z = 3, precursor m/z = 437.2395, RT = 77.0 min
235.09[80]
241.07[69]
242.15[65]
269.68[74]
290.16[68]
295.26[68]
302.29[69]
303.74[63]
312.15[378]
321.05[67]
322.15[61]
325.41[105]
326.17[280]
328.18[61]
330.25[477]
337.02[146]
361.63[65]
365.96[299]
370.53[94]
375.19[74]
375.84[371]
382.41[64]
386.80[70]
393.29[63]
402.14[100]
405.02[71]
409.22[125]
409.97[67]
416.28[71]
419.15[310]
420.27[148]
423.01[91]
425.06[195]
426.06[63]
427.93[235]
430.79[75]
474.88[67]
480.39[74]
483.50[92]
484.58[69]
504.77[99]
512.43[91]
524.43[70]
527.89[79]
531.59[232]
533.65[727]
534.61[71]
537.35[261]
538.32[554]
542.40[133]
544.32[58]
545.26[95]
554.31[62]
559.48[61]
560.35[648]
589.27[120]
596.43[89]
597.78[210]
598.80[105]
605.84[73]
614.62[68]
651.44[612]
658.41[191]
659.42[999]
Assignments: 302.29 (y2), 560.35 (y4), 659.42 (y5), 330.25 (y5(2+)), 386.80 (y6(2+)), 538.32 (b4), 651.44 (b5), 326.17 (b5(2+)), 375.84 (b6(2+)), 504.77 (b8(2+)), 542.40 (y4-H2O)
Proposed peptide: R[+10.0083]WQGLVEEFK[+8.0142], 98%
Chemical formula: C48[13C]12H90N10[15N]6O16
Error: +1.6 ppm
Share of listed intensity explained: 40%
Backbone bonds with an ion: 4 of 9
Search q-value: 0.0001
From protein: Threonine synthase (thrC, A0A0H3KG89)
Organism: Staphylococcus aureus
Order not fixed by the main ion series: R1-G4, F9-K10

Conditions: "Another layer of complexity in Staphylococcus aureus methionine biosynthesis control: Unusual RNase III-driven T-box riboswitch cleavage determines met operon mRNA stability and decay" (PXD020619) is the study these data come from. Species sampled: Staphylococcus aureus subsp. aureus str. Newman. The enzyme used for digestion was trypsin. Method used for fragmentation: CID. Fragments were measured at unit resolution, so match them within 0.5 m/z.